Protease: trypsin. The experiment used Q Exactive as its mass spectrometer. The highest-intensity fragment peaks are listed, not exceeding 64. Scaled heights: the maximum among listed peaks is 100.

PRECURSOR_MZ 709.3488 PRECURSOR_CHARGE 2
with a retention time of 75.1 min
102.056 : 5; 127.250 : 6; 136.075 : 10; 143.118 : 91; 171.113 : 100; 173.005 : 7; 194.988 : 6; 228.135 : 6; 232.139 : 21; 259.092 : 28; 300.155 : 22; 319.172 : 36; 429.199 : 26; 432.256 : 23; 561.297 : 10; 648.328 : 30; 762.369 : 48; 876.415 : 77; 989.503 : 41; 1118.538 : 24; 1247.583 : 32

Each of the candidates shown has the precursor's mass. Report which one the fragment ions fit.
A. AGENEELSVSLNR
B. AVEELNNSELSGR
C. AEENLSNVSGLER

B, sequence AVEELNNSELSGR. Counting the matched b and y ions gives 0 for A, 13 for B and 1 for C.

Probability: 99%
Interpreted peaks:
* 232.14 = y2
* 319.17 = y3
* 432.26 = y4
* 561.30 = y5
* 648.33 = y6
* 762.37 = y7
* 876.42 = y8
* 989.50 = y9
* 1118.54 = y10
* 1247.58 = y11
* 171.11 = b2
* 300.16 = b3
* 429.20 = b4
* 143.12 = a2
* 228.14 = int LN
* 259.09 = int EE
* 102.06 = E immonium